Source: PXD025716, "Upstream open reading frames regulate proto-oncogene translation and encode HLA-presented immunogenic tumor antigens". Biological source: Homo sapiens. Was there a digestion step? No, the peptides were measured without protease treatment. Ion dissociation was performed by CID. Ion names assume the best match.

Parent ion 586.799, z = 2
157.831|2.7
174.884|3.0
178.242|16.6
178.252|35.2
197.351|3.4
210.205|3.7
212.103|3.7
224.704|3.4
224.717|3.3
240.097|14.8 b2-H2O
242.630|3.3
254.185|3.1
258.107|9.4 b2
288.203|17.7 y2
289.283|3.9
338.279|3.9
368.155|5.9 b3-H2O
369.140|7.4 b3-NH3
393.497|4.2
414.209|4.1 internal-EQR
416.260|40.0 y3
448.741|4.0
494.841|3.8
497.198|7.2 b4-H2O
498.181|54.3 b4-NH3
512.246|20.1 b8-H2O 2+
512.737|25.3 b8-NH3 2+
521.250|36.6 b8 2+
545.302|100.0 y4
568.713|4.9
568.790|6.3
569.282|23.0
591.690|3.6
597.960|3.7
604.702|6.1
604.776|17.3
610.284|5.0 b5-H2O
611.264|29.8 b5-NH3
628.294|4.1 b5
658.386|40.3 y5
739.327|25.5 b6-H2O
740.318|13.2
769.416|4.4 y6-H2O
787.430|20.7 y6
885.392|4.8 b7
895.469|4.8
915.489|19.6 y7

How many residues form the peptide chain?
Residue count: 9.

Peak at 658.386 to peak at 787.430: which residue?
A difference of 129.044 is observed; it matches glutamate (E), residue mass 129.043.

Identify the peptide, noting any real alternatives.
1) QEQEIEQRL (99%)